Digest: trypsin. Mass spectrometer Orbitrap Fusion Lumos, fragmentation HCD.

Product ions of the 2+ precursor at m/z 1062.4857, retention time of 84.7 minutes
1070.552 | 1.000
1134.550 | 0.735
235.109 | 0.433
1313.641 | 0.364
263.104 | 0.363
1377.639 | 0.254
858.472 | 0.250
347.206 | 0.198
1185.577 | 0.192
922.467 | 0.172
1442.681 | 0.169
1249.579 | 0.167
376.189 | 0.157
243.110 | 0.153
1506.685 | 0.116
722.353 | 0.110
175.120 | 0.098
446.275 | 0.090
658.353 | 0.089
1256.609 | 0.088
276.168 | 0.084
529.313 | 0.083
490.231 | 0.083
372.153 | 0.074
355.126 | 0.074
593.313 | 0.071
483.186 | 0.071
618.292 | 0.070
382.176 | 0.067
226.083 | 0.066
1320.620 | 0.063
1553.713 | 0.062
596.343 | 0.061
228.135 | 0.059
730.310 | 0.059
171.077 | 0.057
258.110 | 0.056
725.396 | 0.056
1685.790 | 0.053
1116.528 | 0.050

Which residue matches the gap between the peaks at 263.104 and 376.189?
They sit 113.085 apart, and that matches leucine or isoleucine (L/I) (residue mass 113.084).

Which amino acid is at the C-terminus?
It is arginine (R).

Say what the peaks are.
175.12 [y1] | 276.17 [y2] | 347.21 [y3] | 446.28 [y4] | 593.31 [y5] | 722.35 [y6] | 922.47 [y8] | 1134.55 [y10] | 1249.58 [y11] | 1320.62 [y12] | 1377.64 [y13] | 1506.69 [y14] | 263.10 [b2] | 376.19 [b3] | 490.23 [b4] | 618.29 [b5] | 529.31 [y5-CH4SO] | 658.35 [y6-CH4SO] | 858.47 [y8-CH4SO] | 1070.55 [y10-CH4SO] | 1185.58 [y11-CH4SO] | 1313.64 [y13-CH4SO] | 1442.68 [y14-CH4SO] | 730.31 [b6-NH3] | 235.11 [a2] | 228.14 [internal LN] | 243.11 [internal NQ] | 258.11 [internal QE] | 372.15 [internal NQE]

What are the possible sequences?
DFLNQEGADPDSIEM(+15.99)VATR [confident]

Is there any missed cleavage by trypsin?
None were missed.

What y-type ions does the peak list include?
y1, y2, y3, y4, y5, y6, y8, y10, y11, y12, y13 and y14.

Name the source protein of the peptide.
Laminin subunit beta-2 (LAMB2, P55268), residues 1521 to 1539.

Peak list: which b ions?
b2, b3, b4 and b5.